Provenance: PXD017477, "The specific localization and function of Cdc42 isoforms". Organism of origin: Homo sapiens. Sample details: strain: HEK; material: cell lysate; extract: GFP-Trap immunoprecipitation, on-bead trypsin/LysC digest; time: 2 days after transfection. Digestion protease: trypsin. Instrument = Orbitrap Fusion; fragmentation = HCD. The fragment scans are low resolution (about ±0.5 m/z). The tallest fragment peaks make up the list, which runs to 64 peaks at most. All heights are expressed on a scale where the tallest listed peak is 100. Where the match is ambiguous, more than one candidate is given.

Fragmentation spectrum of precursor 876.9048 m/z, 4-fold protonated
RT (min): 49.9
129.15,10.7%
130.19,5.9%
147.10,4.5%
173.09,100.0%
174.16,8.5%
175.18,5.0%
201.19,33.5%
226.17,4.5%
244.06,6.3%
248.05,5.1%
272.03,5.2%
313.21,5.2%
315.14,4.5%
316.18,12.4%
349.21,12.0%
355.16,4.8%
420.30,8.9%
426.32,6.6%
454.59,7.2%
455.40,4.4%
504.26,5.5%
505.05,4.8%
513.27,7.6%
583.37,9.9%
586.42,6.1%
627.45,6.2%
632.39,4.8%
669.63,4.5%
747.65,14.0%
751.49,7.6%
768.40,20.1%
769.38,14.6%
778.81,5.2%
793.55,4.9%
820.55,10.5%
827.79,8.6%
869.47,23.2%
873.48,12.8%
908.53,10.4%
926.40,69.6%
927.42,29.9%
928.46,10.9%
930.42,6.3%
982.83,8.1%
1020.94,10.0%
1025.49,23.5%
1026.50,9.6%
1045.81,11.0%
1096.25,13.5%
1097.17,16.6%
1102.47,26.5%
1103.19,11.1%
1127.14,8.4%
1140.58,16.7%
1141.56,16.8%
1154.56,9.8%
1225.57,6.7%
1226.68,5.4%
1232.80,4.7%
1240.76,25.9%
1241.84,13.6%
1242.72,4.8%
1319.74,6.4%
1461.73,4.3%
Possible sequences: {"SLDGASVNENHEIYMKDSMSAAEVGTGQYATTK": 0.99}
Modifications: none | Molecular formula: C146H230N40O56S2 | Share of listed intensity explained: 61% | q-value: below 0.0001 | Stretches of unproven order: S1-L2, G4-E9, N10-E12, I13-A21, G27-Q28
Marked peaks: 129.15: y1-H2O; 147.10: y1; 173.09: a2; 201.19: b2; 248.05: y2; 316.18: b3; 349.21: y3; 355.16: b4-H2O; 420.30: y4; 583.37: y5; 627.45: b12++; 768.40: y7; 869.47: y8; 873.48: b9; 908.53: y9-H2O; 926.40: y9; 927.42: y9 iso1; 1025.49: y10; 1026.50: y10 iso1; 1102.47: y31+++; 1140.58: b21++; 1154.56: y11; 1240.76: b23++; 1461.73: b28++